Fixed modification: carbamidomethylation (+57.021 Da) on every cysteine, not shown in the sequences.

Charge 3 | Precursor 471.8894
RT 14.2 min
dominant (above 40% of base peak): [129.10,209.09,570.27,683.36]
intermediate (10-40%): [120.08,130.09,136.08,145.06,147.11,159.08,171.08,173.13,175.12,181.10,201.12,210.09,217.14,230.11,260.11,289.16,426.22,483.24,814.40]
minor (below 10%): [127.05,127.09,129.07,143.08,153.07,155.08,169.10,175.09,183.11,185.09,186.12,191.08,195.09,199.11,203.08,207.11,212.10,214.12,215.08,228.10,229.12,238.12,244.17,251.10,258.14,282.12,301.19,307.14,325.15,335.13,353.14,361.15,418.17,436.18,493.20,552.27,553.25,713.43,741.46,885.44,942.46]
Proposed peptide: EPGSTGAMISGHGGR
P(correct): 99%
Competing matches: -
Elemental formula: C56H92N20O21S
Bond coverage: 9 of 14
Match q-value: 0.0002
Measured neutral mass: 1412.646 Da
Fragment assignments: GS-H2O internal = 127.05, PG-CO internal = 127.09, GA internal = 129.07, GS internal = 145.06, PG internal = 155.08, TG internal = 159.08, IS-CO internal = 173.13, AM-CO internal = 175.09, y1 = 175.12, IS-H2O internal = 183.11, GH internal = 195.09, a2 = 199.11, IS internal = 201.12, AM internal = 203.08, b2-H2O = 209.09, TGA-H2O internal = 212.10, TGA internal = 230.11, ISG internal = 258.14, GAM internal = 260.11, SGH internal = 282.12, y3 = 289.16, b4-H2O = 353.14, TGAM internal = 361.15, y4 = 426.22, y5 = 483.24, y6-H2O = 552.27, y6-NH3 = 553.25, y6 = 570.27, y7 = 683.36, y8 = 814.40, y9 = 885.44, y10 = 942.46

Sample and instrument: Digestion enzyme: trypsin. The mass spectrometer used was Q Exactive HF, with HCD as the fragmentation method.